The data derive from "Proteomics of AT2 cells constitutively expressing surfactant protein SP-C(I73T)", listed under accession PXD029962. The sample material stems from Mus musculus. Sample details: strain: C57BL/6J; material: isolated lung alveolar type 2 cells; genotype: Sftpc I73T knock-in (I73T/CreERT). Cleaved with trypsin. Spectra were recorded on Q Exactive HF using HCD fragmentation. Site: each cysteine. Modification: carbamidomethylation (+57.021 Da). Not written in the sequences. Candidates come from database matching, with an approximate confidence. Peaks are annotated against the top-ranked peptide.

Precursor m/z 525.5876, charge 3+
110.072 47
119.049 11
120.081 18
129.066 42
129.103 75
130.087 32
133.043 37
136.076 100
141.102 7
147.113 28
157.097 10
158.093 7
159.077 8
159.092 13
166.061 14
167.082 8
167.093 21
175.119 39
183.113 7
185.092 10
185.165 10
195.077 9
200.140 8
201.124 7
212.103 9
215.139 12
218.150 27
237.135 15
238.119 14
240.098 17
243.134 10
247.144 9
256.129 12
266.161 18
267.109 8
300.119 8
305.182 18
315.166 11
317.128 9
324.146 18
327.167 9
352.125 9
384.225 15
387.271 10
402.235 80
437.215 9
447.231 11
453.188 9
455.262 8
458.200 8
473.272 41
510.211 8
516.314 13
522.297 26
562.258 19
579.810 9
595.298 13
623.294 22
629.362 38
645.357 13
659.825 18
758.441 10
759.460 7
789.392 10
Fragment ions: y1 +K (147.113), y2 +A (218.150), y3 +S (305.182), y4 +P (402.235), y5 +A (473.272), y7 +GV (629.362), y8 +C (789.392), b2 +WH (324.146), b3 +E (453.188), b4 +G (510.211), b5 +L (623.294), y1-H2O (129.103), y1-NH3 (130.087), y2-H2O (200.140), y2-NH3 (201.124), y4-H2O (384.225), y5-H2O (455.262), a5 (595.298), internal GV (157.097), internal SA (159.077), internal PS-H2O (167.082), internal PS (185.092), internal APS-H2O (238.119), internal APS (256.129), internal HE (267.109), internal CGV (317.128), internal APSA (327.167), internal HEGL (437.215), H immonium (110.072), C(cam) immonium (133.043), Y immonium (136.076), W immonium (159.092)
Ranked matches:
1. WHEGLYCGVAPSAK (prob. 99%)
Modifications: only the fixed ones; Molecular formula: C71H103N19O20S; Theoretical neutral mass: 1573.7347 Da; Precursor error: +3.9 ppm; Share of listed intensity explained: 63%; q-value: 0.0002; Source protein: Oxysterol-binding protein-related protein 6 (Osbpl6, Q8BXR9); Measured neutral mass: 1573.741 Da; Order not fixed by the main ion series: W1-H2, G8-V9